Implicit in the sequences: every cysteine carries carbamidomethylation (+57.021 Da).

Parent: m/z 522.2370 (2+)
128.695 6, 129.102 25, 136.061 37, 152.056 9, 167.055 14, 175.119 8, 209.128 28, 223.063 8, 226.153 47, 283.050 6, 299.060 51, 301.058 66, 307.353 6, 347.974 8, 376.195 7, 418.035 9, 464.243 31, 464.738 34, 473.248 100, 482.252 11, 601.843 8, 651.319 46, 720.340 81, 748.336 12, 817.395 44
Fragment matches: 473.248 = prec-98^2; 720.340 = y7-98; 226.153 = b2; 651.319 = y6; 817.395 = y8-98; 209.128 = b2-17; 175.119 = y1; 376.195 = y4
Likeliest peptide: KPS(+79.97)FQSGGR
Match confidence: 99%
Bond coverage: 4 of 8
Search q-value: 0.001
Measured neutral mass: 1042.459 Da
Order taken from the database: K1-P2, F4-Q5, S6-G8

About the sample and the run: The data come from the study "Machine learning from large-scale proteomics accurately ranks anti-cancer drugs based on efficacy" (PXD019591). Species sampled: Homo sapiens. Sample details: material: cancer cell line. The peptides come from proteins digested with trypsin. Recorded on Q Exactive Plus.